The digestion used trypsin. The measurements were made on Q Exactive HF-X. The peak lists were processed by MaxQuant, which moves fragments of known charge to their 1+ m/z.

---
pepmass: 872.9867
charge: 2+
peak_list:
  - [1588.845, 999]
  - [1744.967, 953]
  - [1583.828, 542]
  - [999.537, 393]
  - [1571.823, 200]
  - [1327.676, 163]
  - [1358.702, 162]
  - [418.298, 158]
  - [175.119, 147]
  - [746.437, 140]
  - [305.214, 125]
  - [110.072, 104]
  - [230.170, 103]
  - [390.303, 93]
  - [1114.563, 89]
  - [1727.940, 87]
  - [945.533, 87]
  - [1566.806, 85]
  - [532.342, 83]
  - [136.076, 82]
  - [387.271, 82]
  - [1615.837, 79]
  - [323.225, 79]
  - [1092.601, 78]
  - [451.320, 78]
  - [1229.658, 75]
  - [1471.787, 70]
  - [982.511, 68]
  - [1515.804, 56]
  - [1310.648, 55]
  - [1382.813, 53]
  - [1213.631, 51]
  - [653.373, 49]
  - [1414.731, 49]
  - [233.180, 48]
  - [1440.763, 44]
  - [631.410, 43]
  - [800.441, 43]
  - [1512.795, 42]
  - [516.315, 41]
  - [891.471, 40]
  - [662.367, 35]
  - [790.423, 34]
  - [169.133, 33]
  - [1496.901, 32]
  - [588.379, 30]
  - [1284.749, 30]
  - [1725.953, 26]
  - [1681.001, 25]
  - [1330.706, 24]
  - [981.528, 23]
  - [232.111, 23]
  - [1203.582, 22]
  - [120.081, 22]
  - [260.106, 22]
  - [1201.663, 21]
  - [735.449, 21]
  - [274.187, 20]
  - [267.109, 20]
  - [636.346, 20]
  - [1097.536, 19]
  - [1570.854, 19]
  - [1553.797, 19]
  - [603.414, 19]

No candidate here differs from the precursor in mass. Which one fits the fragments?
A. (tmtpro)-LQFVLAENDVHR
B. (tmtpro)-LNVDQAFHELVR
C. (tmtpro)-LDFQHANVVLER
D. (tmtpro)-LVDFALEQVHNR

Answer: B
The number of matched b and y ions is 4 for A, 20 for B, 6 for C and 4 for D.

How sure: 99%
Assigned peaks: 175.12 y1, 274.19 y2, 387.27 y3, 516.32 y4, 653.37 y5, 800.44 y6, 999.54 y8, 1114.56 y9, 1213.63 y10, 1327.68 y11, 418.30 b1, 532.34 b2, 631.41 b3, 746.44 b4, 945.53 b6, 1092.60 b7, 1229.66 b8, 1358.70 b9, 1471.79 b10, 1570.85 b11, 636.35 y5-NH3, 981.53 y8-H2O, 982.51 y8-NH3, 1097.54 y9-NH3, 1310.65 y11-NH3, 390.30 a1, 603.41 a3, 1201.66 a8, 1330.71 a9, 1744.97 precursor, 110.07 immonium H, 120.08 immonium F, 305.21 whole tag